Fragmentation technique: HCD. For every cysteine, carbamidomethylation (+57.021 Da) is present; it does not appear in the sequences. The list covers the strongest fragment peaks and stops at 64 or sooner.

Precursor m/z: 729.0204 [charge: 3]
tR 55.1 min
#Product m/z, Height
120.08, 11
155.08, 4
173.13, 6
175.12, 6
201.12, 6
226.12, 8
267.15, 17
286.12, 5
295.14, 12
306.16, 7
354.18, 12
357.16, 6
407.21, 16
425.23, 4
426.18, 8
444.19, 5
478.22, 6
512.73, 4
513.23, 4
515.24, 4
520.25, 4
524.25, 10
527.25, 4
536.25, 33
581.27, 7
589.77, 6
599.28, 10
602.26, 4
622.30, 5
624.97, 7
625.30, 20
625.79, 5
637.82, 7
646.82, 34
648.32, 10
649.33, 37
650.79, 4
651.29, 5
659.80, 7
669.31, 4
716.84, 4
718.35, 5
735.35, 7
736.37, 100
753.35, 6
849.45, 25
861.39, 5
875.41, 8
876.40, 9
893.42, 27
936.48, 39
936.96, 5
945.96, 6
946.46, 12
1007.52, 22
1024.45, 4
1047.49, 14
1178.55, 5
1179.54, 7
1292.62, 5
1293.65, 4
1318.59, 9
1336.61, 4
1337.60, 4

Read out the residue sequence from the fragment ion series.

The precursor has m/z 729.0204 and charge 3+, which gives a neutral mass of 2184.039 Da.

y-ion ladder, read starting at the C-terminus, from H2O plus a proton (19.018):
y1 175.12: +156.10 = R
y2 306.16: +131.04 = M
y3 407.21: +101.05 = T
y4 536.25: +129.04 = E
y5 649.33: +113.08 = L/I
y6 736.37: +87.04 = S
y7 849.45: +113.08 = L/I
y8 936.48: +87.03 = S
y9 1007.52: +71.04 = A
From the end of the y ladder to the whole peptide (MH+): 1177.53 = a gap, left open

b series | from N-terminus | start H+ (1.007):
b2 295.14: +294.13 = tentatively F + F
b4 520.25: +225.11 = a gap (could be P + Q, in either order)
b5 648.32: +128.07 = Q
b6 735.35: +87.03 = S
b8 893.42: +158.07 = a gap (could be A + S, or G + T, in either order)
b10 1047.49: +154.07 = a gap (could be G + P, in either order)
b 1336.61: +289.12 = a gap, left open

Joining the ladders at b 1047.49 and y 1007.52: 131.04 = M

These steps get as far as <294.13><225.11>QS<158.07><154.07>MASLSLETMR, leaving the gaps open. Any L could be I.

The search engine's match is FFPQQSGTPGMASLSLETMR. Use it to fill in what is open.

FF weighs 294.137, for the gap of 294.13.
PQ weighs 225.111, for the gap of 225.11.
GT weighs 158.069, for the gap of 158.07.
PG weighs 154.074, for the gap of 154.07.
The peptide's calculated mass is 2184.034 Da.

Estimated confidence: almost certain, 99%
Peak identities: 120.08 (imm. F), 155.08 (internal-PG), 173.13 (internal-SL-CO), 175.12 (y1), 201.12 (internal-SL), 226.12 (internal-PQ), 267.15 (a2), 286.12 (internal-PGM), 295.14 (b2), 306.16 (y2), 354.18 (internal-PQQ), 357.16 (internal-PGMA), 407.21 (y3), 425.23 (y7++), 444.19 (internal-PGMAS), 520.25 (b4), 536.25 (y4), 599.28 (internal-PQQSGT), 637.82 (y12-H2O++), 646.82 (y12++), 648.32 (b5), 649.33 (y5), 716.84 (y14-H2O++), 718.35 (y6-H2O), 735.35 (b6), 736.37 (y6), 849.45 (y7), 875.41 (b8-H2O), 876.40 (b8-NH3), 893.42 (b8), 936.48 (y8), 936.96 (y18-H2O++), 945.96 (y18++), 946.46 (y18++ isotope), 1007.52 (y9), 1047.49 (b10), 1318.59 (b13-H2O), 1336.61 (b13), 1337.60 (b13 isotope)